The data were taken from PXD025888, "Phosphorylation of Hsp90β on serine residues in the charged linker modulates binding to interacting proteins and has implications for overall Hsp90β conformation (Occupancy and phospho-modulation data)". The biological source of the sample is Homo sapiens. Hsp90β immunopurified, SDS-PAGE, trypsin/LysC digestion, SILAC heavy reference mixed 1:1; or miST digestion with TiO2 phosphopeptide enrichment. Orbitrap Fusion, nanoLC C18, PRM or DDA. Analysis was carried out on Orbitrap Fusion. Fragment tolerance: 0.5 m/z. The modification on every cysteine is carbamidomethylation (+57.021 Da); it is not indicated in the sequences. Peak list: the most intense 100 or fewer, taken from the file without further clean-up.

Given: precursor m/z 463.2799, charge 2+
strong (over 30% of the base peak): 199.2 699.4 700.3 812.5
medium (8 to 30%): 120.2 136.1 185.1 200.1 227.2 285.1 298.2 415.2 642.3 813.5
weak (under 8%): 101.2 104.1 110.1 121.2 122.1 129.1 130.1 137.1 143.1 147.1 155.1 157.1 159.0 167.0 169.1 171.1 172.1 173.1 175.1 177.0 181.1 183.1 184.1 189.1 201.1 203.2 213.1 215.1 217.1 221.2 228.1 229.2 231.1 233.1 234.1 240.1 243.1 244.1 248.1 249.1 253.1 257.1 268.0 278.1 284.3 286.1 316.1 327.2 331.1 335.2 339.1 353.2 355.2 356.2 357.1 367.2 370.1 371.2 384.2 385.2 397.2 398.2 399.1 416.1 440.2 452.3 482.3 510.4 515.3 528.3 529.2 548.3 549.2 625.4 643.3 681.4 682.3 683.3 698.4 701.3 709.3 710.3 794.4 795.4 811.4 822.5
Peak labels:
185.1 y1
316.1 y2
415.2 y3
528.3 y4
642.3 y5
699.4 y6
812.5 y7
227.2 b2
284.3 b3
298.2 y2-18
397.2 y3-18
625.4 y5-17
681.4 y6-18
682.3 y6-17
795.4 y7-17
199.2 a2
416.1 y3+i
529.2 y4+i
643.3 y5+i
683.3 y6-17+i
700.3 y6+i
813.5 y7+i
Match: ILGNIVMR[+10.0083]
Chance of being right: 0.99
Elemental formula: C34[13C]6H74N8[15N]4O10S; Monoisotopic mass: 924.5454 Da; Precursor error: -0.2 ppm; Protein match: Inositol hexakisphosphate and diphosphoinositol-pentakisphosphate kinase 2 (PPIP5K2, O43314); Species: Homo sapiens; Precursor neutral mass: 924.545 Da; Order not fixed by the main ion series: none